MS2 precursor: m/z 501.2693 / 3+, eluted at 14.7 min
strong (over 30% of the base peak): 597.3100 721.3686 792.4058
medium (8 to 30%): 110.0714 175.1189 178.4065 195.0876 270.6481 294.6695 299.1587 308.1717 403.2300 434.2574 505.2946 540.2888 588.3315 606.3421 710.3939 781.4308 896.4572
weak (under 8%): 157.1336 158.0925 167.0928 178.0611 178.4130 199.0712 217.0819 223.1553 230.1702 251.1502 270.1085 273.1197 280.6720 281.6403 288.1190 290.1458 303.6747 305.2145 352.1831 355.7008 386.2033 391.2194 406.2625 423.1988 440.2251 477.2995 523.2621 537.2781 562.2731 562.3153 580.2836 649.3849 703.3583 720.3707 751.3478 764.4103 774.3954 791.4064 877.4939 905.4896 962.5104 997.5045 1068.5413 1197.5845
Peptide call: [TMTpro]-EATDAIGHLDR
Probability correct: 99%
Mods: a TMTpro tag on the N-terminus
Chemical formula: C57[13C]7H105N17[15N]2O22
Monoisotopic mass: 1500.7857 Da
Precursor error: +0.2 ppm
Backbone bonds with an ion: 10 of 10
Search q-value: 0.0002
Organism: Homo sapiens
Measured neutral mass: 1500.786 Da
Fragment matches: 110.0714: imm H | 158.0925: y1-17 | 167.0928: internal-GH-28 | 175.1189: y1 | 195.0876: internal-GH | 199.0712: internal-TD-18 | 217.0819: internal-TD | 223.1553: internal-HL-28 | 251.1502: internal-HL | 270.1085: internal-ATD-18 | 270.6481: y4^2 | 273.1197: y2-17 | 288.1190: internal-ATD | 290.1458: y2 | 299.1587: y5^2 | 305.2145: tag ion | 308.1717: internal-IGH | 355.7008: y6^2 | 386.2033: y3-17 | 391.2194: y7^2 | 403.2300: y3 | 406.2625: a1 | 423.1988: internal-GHLD | 434.2574: b1 | 477.2995: a2 | 505.2946: b2 | 523.2621: y4-17 | 540.2888: y4 | 580.2836: y5-17 | 588.3315: b3-18 | 597.3100: y5 | 606.3421: b3 | 703.3583: b4-18 | 710.3939: y6 | 721.3686: b4 | 764.4103: y7-17 | 774.3954: b5-18 | 781.4308: y7 | 792.4058: b5 | 877.4939: a6 | 896.4572: y8 | 905.4896: b6 | 962.5104: b7 | 997.5045: y9 | 1068.5413: y10

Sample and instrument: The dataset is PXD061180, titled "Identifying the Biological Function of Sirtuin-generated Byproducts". The sample is from Homo sapiens. Sample details: strain: HCT116; material: cell lysate; extract: soluble fraction after 48-58 °C heat gradient; multiplexed treatments: water control, O-acetyl-ADP-ribose, ADP-ribose, nicotinamide, NAD, AMP (1 mM each). Proteins were proteolysed with trypsin. Fragmentation was carried out by HCD, with Orbitrap Fusion Lumos as the instrument.